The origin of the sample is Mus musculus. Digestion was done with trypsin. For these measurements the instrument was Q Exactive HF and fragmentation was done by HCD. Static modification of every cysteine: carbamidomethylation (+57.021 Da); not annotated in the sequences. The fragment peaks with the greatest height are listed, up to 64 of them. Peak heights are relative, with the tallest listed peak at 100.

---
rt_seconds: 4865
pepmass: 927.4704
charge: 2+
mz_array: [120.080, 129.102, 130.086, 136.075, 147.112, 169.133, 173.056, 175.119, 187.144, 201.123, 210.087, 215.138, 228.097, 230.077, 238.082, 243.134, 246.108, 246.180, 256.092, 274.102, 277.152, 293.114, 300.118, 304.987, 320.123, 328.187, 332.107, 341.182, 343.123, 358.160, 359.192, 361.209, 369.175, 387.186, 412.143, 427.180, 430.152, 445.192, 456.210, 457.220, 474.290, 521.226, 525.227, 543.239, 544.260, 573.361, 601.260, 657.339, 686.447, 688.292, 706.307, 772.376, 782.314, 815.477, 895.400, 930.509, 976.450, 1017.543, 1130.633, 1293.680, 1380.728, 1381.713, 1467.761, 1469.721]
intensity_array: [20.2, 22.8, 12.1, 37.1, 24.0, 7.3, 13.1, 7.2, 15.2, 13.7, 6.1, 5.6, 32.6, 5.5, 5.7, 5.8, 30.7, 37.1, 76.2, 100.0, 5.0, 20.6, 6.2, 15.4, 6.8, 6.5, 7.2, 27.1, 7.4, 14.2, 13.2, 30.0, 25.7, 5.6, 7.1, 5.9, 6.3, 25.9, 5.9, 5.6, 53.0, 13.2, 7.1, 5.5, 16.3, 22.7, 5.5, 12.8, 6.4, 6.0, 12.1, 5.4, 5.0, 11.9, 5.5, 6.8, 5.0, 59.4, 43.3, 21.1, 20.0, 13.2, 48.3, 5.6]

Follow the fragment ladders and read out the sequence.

The uncharged mass of the precursor at m/z 927.4704 (2+) is 1852.926 Da.

y series, read from the C-terminus, starting from water plus a proton (19.018):
y1 147.112: +128.094 = K
y2 246.180: +99.068 = V
y3 361.209: +115.029 = D
y4 474.290: +113.081 = L/I
y5 573.361: +99.071 = V
y6 686.447: +113.086 = L/I
y7 815.477: +129.030 = E
y8 930.509: +115.032 = D
y9 1017.543: +87.034 = S
y10 1130.633: +113.090 = L/I
y11 1293.680: +163.047 = Y
y12 1380.728: +87.048 = S
y13 1467.761: +87.033 = S
Subtracting the last y ion from MH+: 386.17 = a gap that this step does not resolve

b fragments, read from the N-terminus, starting with one proton (1.007):
b2 173.056: +172.049 = a gap, perhaps D + G
b3 274.102: +101.046 = T
b4 387.186: +113.084 = L/I

Result: [172.049]TLSSYLSDELVLDVK, incomplete where a mass is shown. L is written for L/I.

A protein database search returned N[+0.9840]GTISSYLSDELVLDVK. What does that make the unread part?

N[+0.9840]G accounts for the 172.049 gap (calc. 172.048).
Whole peptide: calculated 1852.931 Da, measured 1852.926.

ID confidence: 98%
Assignments: 129.102 y1-H2O, 130.086 y1-NH3, 136.075 imm. Y, 147.112 y1, 173.056 b2, 187.144 int TI-CO, 201.123 int IS, 215.138 int TI, 243.134 int EL, 246.108 a3, 246.180 y2, 256.092 b3-H2O, 274.102 b3, 277.152 int YL, 328.187 int VLD, 332.107 int SDE, 358.160 int DEL, 359.192 a4, 361.209 y3, 369.175 b4-H2O, 387.186 b4, 445.192 int LSDE, 456.210 b5-H2O, 474.290 y4, 543.239 b6-H2O, 573.361 y5, 686.447 y6, 706.307 b7-H2O, 815.477 y7, 930.509 y8, 1017.543 y9, 1130.633 y10, 1293.680 y11, 1380.728 y12, 1467.761 y13